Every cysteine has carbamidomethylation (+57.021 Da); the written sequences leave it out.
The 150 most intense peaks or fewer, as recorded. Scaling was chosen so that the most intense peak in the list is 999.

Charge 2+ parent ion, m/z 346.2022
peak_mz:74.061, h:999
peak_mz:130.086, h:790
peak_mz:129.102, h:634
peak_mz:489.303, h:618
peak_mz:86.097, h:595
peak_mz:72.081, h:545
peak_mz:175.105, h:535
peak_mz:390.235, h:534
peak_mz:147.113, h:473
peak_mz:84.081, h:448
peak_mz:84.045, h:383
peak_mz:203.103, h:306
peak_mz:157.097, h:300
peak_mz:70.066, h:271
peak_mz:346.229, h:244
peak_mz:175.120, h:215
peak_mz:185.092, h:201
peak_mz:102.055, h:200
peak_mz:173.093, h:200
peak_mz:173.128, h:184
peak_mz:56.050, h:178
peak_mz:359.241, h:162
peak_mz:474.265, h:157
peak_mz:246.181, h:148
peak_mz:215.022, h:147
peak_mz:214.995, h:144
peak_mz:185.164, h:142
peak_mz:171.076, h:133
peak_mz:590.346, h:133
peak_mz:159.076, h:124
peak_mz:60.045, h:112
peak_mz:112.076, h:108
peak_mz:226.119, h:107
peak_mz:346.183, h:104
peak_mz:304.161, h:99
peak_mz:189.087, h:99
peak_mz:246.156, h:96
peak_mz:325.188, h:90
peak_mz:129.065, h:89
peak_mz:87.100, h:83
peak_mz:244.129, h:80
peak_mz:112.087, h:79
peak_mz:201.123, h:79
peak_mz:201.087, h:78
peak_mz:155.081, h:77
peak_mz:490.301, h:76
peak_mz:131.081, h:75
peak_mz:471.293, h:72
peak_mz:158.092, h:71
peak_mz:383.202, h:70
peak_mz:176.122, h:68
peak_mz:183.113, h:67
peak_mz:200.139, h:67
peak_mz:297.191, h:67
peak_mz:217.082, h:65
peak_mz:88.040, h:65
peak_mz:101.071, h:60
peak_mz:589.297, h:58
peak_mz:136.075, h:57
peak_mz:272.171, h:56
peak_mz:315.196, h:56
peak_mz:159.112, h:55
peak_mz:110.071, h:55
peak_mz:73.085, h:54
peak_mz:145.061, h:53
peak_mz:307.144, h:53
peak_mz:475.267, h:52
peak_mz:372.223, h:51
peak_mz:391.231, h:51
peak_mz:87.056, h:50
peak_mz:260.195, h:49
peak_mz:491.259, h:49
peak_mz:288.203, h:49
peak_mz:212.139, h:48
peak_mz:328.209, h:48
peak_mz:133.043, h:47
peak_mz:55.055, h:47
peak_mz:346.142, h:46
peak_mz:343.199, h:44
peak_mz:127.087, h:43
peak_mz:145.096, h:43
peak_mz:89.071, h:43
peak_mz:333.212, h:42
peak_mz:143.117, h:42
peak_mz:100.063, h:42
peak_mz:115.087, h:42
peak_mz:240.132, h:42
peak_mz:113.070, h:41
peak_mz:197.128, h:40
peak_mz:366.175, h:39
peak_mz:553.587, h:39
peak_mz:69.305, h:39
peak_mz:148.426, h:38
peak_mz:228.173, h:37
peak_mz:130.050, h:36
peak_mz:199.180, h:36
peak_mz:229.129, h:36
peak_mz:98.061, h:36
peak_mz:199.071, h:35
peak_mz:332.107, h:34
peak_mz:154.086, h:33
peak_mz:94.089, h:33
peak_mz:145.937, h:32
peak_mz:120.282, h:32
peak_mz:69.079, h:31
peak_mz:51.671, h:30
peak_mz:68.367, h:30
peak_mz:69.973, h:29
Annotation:
y1+ +K: 147.113
y2+ +V: 246.181
y3+ +S: 333.212
y4+ +G: 390.235
y5+ +V: 489.303
y6+ +T: 590.346
b2+ +TT: 203.103
y1-H2O+: 129.102
y1-NH3+: 130.086
y2-H2O+: 228.173
y4-H2O+: 372.223
y5-H2O+: 471.293
b2-H2O+: 185.092
a1+: 74.061
a2+: 175.105
internal VGS-H2O: 226.119
internal VGS: 244.129
internal VGSV: 343.199
imm S: 60.045
imm V: 72.081
imm K-NH3: 84.081
imm V isotope: 73.085
y5+ isotope: 490.301
What it could be:
1) TTVGSVK: almost certain, 99%
Mods: none
Chemical formula: C29H54N8O11
Precursor mass error: -2.0 ppm
Bonds covered: 6 of 6
Protein: AP-1 complex subunit mu-1 (AP1M1, Q9BXS5)
Measured neutral mass: 690.390 Da

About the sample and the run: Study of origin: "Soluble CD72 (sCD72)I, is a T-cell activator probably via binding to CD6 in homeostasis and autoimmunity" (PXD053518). Sample source (organism): Homo sapiens. The sample: material: activated CD4+ T cells; clinical group: healthy; extract: anti-V5 immunoprecipitation, in-gel tryptic digest. Enzymatic digestion was performed using trypsin. Precursors were fragmented using HCD; instrument: Q Exactive HF.